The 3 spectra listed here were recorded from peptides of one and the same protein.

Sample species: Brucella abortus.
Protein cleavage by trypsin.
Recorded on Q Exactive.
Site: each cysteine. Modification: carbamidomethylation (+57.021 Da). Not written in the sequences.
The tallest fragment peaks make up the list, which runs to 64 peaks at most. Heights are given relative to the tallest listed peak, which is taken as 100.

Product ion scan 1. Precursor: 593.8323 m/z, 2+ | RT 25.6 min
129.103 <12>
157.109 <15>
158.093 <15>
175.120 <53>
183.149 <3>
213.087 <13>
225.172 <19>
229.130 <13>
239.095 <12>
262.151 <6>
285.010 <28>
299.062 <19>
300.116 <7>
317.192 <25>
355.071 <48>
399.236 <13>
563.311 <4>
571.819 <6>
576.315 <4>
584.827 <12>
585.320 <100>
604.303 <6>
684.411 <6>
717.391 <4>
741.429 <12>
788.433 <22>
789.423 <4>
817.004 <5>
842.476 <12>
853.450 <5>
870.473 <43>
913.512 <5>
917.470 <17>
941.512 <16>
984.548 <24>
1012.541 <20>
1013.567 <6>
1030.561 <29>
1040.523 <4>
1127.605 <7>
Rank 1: RLEALTGEAAR
Assignment confidence: 99%
Could also be: none close
Peak labels:
y1+: 175.120
y3+: 317.192
y6+: 604.303
y7+: 717.391
y8+: 788.433
y9+: 917.470
y10+: 1030.561
b3+: 399.236
b6+: 684.411
b7+: 741.429
b8+: 870.473
b9+: 941.512
b10+: 1012.541
y1-H2O+: 157.109
y1-NH3+: 158.093
y2-NH3+: 229.130
b8-NH3+: 853.450
a8+: 842.476
a9+: 913.512
a10+: 984.548
prec-H2O++: 584.827
prec-NH3++: 585.320

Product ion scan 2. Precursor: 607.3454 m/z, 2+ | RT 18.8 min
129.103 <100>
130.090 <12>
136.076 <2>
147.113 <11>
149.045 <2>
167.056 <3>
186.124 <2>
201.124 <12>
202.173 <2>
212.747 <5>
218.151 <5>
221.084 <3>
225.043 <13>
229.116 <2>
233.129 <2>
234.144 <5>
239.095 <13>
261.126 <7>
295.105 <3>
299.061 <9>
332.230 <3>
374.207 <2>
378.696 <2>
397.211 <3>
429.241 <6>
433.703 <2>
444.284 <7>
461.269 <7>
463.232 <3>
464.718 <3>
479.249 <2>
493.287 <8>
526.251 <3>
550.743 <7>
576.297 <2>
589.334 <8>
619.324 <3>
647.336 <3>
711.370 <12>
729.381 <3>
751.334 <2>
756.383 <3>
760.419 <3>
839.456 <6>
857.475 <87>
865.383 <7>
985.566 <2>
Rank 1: DLKPLADEGKK
Assignment confidence: 99%
Could also be: none close
Peak labels:
y1+: 147.113
y3+: 332.230
y4+: 461.269
y5+: 576.297
y6+: 647.336
y7+: 760.419
y8+: 857.475
y8++: 429.241
y9+: 985.566
y9++: 493.287
b2+: 229.116
y1-H2O+: 129.103
y8-H2O+: 839.456
a2+: 201.124
int. PLAD: 397.211
int. PLADE: 526.251
Probably co-isolated: IGDGDHGVNMAK/2 at m/z 607.29, with y2+ 218.151, y4+ 463.232, y6+ 619.324, b8+ 751.334, y7+ 756.383, b9+ 865.383

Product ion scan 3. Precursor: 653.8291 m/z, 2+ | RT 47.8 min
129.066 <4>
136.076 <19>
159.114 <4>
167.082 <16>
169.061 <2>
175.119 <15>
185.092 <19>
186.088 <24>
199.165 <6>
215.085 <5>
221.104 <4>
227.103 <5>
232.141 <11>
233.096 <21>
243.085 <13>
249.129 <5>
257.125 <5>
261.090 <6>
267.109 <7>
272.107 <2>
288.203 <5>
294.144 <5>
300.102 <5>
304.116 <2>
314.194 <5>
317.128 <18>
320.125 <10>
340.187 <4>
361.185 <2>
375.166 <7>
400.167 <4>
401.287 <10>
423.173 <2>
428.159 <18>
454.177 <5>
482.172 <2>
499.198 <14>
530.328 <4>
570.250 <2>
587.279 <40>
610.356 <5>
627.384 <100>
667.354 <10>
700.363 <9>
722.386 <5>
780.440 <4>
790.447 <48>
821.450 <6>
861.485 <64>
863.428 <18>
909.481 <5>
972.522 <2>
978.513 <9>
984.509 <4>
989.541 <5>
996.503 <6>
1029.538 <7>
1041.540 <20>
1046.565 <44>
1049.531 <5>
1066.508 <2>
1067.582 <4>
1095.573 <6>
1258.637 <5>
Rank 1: EMGQAYPELIR
Assignment confidence: 99%
Could also be: none close
Peak labels:
y1+: 175.119
y2+: 288.203
y3+: 401.287
y4+: 530.328
y5+: 627.384
y5++: 314.194
y6+: 790.447
y7+: 861.485
y8+: 989.541
y9+: 1046.565
b2+: 261.090
y5-NH3+: 610.356
y8-NH3+: 972.522
y9-NH3+: 1029.538
b3-H2O+: 300.102
b4-H2O+: 428.159
b5-H2O+: 499.198
a2+: 233.096
int. GQ: 186.088
int. PE: 227.103
int. GQA: 257.125
int. MGQ: 317.128
int. PEL: 340.187
immonium Y: 136.076
Probably co-isolated: EHGYVETIFGR/2 at m/z 654.32, with y2+ 232.141, b2+ 267.109, y6+ 722.386, y7+ 821.450, y8+ 984.509, y9+ 1041.540

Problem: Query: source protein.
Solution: Alanine--tRNA ligase (alaS, Q57CU0).

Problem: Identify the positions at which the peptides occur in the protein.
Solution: EMGQAYPELIR (333-343), RLEALTGEAAR (704-714), DLKPLADEGKK (796-806).

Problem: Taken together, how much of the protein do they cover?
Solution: Of the 885 residues in the protein, the peptides cover 33, or 4%.